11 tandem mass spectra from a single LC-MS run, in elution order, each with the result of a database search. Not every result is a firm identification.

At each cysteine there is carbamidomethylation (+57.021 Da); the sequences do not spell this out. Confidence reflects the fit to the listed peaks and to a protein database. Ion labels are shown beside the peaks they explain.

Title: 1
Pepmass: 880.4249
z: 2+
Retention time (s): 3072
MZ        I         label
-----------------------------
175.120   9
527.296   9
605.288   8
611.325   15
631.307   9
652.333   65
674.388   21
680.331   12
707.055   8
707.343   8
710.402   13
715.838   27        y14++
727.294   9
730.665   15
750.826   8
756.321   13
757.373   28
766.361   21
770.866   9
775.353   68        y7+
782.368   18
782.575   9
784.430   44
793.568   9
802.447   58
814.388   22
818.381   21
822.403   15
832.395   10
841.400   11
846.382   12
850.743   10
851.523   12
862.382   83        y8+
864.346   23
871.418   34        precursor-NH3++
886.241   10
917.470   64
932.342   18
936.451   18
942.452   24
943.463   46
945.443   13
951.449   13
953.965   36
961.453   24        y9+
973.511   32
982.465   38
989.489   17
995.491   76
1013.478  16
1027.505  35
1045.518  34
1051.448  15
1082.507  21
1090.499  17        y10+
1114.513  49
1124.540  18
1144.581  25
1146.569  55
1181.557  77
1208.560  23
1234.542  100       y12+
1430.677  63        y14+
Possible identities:
- VAASPVGSEVSPSEEEGK isolated at M+1 (90%)
Calculated monoisotopic mass: 1757.8319 Da | Precursor neutral mass: 1758.835 Da (M+1 peak)

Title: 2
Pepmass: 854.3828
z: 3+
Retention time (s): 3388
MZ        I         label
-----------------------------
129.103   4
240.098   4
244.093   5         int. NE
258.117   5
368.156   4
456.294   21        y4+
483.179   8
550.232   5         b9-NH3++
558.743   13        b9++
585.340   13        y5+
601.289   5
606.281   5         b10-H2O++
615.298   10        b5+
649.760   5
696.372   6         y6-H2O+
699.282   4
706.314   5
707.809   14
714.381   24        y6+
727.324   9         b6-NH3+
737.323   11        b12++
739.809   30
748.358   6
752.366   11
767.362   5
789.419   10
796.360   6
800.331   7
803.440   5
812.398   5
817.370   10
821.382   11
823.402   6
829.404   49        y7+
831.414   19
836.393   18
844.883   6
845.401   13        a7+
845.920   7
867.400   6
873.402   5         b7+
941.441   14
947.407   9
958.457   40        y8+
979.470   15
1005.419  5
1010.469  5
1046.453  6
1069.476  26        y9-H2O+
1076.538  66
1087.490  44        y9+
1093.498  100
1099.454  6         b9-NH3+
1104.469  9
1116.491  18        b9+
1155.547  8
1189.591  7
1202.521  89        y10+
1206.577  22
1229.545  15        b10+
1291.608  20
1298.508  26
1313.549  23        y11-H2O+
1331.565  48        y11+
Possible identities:
- KEDKNEEQDLEDEEDEEPLAR isolated at M+1 (99%)
Calculated monoisotopic mass: 2559.1096 Da | Precursor neutral mass: 2560.127 Da (M+1 peak)

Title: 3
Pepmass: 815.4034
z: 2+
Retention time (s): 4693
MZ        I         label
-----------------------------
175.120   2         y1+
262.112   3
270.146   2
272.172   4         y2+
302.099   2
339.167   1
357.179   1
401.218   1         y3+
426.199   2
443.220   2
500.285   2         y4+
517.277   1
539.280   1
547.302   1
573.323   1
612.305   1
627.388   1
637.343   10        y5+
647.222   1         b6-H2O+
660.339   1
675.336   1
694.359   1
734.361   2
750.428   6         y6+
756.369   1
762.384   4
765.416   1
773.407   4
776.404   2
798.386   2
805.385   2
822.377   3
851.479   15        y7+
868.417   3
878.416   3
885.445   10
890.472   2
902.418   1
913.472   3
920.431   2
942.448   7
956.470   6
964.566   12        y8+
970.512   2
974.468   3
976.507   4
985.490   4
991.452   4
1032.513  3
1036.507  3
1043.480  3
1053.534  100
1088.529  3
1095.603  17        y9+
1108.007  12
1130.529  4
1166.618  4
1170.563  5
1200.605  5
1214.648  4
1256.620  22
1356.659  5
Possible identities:
- TGNTCMLTIHVEPR isolated at M+1 (99%)
Calculated monoisotopic mass: 1627.7810 Da | Protein match: SRS29C (BN1205_022060, B6KK34) | Position in protein: 173-186 | Precursor neutral mass: 1628.792 Da (M+1 peak)

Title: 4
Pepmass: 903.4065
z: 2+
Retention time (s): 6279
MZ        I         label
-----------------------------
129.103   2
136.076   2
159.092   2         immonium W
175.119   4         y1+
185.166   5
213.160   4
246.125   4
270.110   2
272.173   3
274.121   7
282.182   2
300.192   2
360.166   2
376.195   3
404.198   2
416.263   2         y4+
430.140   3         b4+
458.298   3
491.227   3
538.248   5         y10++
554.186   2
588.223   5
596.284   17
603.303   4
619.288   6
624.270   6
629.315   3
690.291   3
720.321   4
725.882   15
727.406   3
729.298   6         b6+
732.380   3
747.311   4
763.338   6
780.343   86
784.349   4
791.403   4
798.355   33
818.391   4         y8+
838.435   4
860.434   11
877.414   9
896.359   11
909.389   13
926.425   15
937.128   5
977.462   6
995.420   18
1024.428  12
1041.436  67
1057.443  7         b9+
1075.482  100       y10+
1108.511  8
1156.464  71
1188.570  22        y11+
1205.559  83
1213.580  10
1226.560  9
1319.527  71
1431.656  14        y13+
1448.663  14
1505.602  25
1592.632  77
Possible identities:
- CPDGWLPCAESDAVAR isolated at M+2 (90%)
Calculated monoisotopic mass: 1802.7716 Da | Protein match: Thrombospondin type 1 domain-containing protein (TGRH88_065850, A0A7J6JXE5) | Position in protein: 554-569 | Precursor neutral mass: 1804.798 Da (M+2 peak)

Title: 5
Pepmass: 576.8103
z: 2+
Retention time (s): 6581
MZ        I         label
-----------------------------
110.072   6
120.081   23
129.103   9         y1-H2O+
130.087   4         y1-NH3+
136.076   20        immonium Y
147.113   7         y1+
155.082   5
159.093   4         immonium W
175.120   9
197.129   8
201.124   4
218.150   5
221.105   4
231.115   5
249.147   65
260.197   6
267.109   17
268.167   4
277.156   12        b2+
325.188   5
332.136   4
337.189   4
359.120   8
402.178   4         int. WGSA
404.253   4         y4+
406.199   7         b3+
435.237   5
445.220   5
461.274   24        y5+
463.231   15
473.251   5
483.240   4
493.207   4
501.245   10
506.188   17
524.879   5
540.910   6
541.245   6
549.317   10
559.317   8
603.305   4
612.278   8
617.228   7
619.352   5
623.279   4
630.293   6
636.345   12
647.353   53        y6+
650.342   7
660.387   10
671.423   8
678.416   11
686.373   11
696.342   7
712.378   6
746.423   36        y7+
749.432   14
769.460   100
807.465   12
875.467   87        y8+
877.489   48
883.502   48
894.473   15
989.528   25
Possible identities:
- YLEVWGSAVK isolated at M+1 (98%)
Calculated monoisotopic mass: 1150.6023 Da | Protein match: Uncharacterized protein (BN1205_095020, B6KAF9) | Position in protein: 490-499 | Precursor neutral mass: 1151.606 Da (M+1 peak)

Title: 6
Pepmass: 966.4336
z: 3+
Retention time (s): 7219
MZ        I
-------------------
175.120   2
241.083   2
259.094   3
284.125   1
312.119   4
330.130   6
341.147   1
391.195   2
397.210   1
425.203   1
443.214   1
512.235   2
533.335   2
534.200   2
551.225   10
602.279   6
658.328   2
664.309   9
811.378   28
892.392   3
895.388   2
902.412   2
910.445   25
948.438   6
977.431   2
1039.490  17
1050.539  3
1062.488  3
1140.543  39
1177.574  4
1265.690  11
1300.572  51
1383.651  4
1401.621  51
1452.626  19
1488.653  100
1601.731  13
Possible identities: none found
Precursor neutral mass: 2896.279 Da

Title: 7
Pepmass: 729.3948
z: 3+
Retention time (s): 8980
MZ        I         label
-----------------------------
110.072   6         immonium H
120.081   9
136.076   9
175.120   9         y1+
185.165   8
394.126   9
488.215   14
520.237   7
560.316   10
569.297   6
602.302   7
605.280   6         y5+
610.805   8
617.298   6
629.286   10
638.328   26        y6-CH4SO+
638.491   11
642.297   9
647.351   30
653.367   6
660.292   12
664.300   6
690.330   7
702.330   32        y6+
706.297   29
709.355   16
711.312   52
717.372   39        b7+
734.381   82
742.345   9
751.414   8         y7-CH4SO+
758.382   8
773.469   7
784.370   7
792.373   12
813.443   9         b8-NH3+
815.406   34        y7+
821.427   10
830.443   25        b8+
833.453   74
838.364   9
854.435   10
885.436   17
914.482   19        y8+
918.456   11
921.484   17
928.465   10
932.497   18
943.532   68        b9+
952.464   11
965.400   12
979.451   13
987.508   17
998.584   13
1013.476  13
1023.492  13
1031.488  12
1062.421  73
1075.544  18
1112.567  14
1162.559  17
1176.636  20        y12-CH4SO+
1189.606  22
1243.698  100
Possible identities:
- HPSQAPVLLPASAVLPEM(+15.99)GPR isolated at M+3 (80%)
- something unlisted (20%)
Precursor neutral mass: 2185.163 Da (M+3 peak)

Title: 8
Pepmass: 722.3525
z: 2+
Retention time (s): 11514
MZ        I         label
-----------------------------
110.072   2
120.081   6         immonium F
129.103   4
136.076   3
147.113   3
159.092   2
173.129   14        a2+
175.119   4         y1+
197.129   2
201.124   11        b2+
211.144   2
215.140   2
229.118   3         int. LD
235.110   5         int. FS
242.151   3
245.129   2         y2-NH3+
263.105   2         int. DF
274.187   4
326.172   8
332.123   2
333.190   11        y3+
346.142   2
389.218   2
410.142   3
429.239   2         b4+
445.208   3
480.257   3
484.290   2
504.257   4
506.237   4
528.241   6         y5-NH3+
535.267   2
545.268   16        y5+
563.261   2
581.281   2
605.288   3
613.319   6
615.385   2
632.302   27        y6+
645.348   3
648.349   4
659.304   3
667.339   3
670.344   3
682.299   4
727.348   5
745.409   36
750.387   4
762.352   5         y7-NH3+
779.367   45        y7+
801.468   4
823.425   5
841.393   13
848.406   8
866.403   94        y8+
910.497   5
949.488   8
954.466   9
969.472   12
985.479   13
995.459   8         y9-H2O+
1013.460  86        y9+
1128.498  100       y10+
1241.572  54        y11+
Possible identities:
- SILDFSFSPDASR isolated at M+2 (99%)
Calculated monoisotopic mass: 1440.6885 Da | Precursor neutral mass: 1442.690 Da (M+2 peak)

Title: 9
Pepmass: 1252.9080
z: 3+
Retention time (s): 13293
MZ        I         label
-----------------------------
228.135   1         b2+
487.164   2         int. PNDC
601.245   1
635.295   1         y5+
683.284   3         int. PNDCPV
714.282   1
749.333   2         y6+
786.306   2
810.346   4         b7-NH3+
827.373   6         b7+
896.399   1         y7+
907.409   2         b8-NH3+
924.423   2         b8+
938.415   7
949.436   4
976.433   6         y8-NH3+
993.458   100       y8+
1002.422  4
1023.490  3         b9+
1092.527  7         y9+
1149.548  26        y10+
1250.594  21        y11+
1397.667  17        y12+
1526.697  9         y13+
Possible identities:
- LNIPNDCPVQQEQTNFQMAEFTGVPFNATCQR isolated at M+2 (35%)
- LNIPNDCPVQQEQTN(+0.98)FQMAEFTGVPFNATCQR isolated at M+1 (25%)
- LNIPNDCPVQQEQTNFQ(+0.98)MAEFTGVPFNATCQR isolated at M+1 (5%)
- LNIPNDCPVQQEQ(+0.98)TNFQMAEFTGVPFNATCQR isolated at M+1 (5%)
- something unlisted (30%)
Either deamidation, or the instrument picked a heavier isotope.
Precursor neutral mass: 3755.702 Da (M+2 peak)

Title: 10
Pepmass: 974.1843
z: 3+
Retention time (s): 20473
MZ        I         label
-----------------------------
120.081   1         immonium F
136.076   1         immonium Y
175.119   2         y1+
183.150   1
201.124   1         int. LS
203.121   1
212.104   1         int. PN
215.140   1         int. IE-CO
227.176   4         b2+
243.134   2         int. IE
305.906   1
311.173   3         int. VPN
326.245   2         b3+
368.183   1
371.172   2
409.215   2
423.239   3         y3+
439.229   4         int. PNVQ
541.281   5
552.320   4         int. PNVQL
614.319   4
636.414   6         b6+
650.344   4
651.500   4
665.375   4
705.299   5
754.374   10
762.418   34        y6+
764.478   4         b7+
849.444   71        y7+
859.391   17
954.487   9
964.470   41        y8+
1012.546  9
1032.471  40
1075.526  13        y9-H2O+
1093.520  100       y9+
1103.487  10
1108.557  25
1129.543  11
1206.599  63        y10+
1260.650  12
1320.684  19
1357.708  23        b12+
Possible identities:
- IIVPNVQLSDYDIELIEDSPLEFTR isolated at M+2 (99%)
Calculated monoisotopic mass: 2917.4961 Da | Protein match: Importin-alpha re-exporter, putative (BN1205_056990, A0A125YW03) | Position in protein: 407-431 | Precursor neutral mass: 2919.531 Da (M+2 peak)

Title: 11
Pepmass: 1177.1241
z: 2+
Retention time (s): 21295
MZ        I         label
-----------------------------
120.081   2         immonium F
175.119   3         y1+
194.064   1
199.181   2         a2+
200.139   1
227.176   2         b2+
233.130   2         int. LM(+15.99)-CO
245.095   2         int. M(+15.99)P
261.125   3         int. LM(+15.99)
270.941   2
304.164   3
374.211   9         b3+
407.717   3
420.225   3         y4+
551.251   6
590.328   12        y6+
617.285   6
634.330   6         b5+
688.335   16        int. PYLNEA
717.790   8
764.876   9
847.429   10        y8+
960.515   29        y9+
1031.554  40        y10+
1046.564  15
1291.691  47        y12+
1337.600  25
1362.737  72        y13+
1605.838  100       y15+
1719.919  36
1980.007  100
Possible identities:
- LLM(+15.99)PYLNEAIFALQEGISSAR isolated at M+1 (95%)
Calculated monoisotopic mass: 2351.2195 Da | Protein match: 3-hydroxyacyl-CoA dehydrogenase, NAD binding domain-containing protein (BN1205_023680, B6KJQ6) | Position in protein: 415-435 | Precursor neutral mass: 2352.234 Da (M+1 peak)

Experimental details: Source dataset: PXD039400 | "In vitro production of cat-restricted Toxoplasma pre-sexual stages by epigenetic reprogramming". Species listed for the study: Homo sapiens and Toxoplasma gondii RH. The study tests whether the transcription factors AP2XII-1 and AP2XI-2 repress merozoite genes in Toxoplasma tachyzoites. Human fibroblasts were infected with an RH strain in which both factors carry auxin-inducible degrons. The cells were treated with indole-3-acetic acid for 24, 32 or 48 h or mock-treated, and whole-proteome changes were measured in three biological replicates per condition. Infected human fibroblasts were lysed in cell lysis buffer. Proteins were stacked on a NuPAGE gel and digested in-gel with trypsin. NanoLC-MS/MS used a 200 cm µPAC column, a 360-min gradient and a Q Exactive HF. Sample details: strain: RH AP2XII-1 mAID / AP2XI-2 mAID; material: infected human foreskin fibroblast cells; genotype: AP2XII-1 and AP2XI-2 conditional double knockdown (auxin-inducible degron); treatment: indole-3-acetic acid (AP2 depletion); time: 48 h; medium: DMEM with 10% fetal bovine serum. The peptides result from digestion with trypsin. What were the spectra measured on? Q Exactive HF.